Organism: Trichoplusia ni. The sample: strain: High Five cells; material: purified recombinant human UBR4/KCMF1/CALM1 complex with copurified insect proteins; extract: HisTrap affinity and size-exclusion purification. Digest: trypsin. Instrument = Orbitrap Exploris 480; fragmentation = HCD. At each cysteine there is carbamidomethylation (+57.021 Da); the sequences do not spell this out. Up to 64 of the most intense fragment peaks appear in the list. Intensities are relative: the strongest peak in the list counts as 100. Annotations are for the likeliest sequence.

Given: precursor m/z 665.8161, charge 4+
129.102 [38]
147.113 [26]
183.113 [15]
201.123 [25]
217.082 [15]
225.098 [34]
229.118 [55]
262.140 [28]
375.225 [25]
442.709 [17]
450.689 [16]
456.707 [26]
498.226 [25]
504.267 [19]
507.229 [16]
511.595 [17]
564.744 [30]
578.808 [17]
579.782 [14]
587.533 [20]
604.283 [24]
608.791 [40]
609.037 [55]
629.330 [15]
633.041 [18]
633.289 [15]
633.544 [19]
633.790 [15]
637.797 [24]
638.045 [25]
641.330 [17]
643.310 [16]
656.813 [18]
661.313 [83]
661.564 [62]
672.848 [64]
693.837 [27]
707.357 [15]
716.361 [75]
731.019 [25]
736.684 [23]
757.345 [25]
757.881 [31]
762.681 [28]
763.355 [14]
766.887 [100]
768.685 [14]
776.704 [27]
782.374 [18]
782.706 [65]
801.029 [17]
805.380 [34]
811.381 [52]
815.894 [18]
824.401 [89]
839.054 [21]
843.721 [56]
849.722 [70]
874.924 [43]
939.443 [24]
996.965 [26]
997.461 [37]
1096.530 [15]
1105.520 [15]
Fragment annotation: y14 2+ at 766.89, y15 2+ at 824.40, parent-H2O 4+ at 661.31, y13 2+ at 716.36, y23 3+ at 849.72, y12 2+ at 672.85, parent-NH3 4+ at 661.56, b2 at 229.12, y22 4+ M+1 at 609.04, y22 3+ at 811.38, y16 2+ at 874.92, y22 4+ at 608.79, y1-H2O at 129.10, y18 2+ M+1 at 997.46, internal-SH at 225.10, y14-H2O 2+ at 757.88, b10 2+ at 564.74, y2 at 262.14, b21 3+ at 762.68, y1 at 147.11, b8 2+ at 456.71, y18 2+ at 996.97, a2 at 201.12, y3 at 375.23, b9-H2O 2+ at 498.23, y17 2+ at 939.44, y20 3+ at 736.68, y4 at 504.27, y21 3+ at 782.37, y15-NH3 2+ at 815.89, y5 at 641.33, y14 3+ at 511.60, y10 2+ at 578.81, b9 2+ at 507.23, internal-TD at 217.08, y13-H2O 2+ at 707.36, y11 2+ at 629.33
Likeliest peptide: IDSHSKDETDTSSTGRSSKHELDK [confident, 99%]
Chemical formula: C106H174N34O46
Share of listed intensity explained: 69%
Bonds covered: 18 of 23